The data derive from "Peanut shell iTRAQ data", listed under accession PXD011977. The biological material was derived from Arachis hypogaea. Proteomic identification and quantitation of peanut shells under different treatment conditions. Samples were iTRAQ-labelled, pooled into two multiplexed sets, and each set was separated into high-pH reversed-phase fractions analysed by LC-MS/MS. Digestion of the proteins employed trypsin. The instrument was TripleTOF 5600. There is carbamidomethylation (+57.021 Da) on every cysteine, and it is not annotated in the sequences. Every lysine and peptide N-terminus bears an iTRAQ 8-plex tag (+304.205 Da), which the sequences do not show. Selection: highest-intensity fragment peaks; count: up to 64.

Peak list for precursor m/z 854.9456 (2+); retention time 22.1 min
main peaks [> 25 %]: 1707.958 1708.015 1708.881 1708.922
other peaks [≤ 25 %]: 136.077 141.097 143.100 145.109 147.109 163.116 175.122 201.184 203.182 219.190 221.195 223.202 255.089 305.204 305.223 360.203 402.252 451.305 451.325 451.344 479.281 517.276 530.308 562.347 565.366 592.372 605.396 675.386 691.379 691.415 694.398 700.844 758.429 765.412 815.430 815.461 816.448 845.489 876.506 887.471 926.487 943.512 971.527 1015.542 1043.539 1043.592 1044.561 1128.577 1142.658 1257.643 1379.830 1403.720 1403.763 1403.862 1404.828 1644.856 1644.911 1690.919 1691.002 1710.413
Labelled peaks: {"175.122": "y1 +R", "402.252": "y3 +NI", "517.276": "y4 +D", "758.429": "y6 +IQ", "887.471": "y7 +E", "1015.542": "y8 +Q", "1257.643": "y10 +EL", "694.398": "b3 +M(ox)EL", "1403.720": "b9-H2O"}
Possible sequences: {"M(ox)ELQEIQDNIR": "90%"}
Modifications: oxidation on M1
Chemical formula: C64[13C]7H121N20[15N]O25S
Theoretical neutral mass: 1707.8768 Da
Mass error: -0.1 ppm
Bond coverage: 7 of 10
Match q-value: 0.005
Precursor neutral mass: 1707.877 Da
Order not shown by the fragments: E2-L3, I6-Q7, N9-I10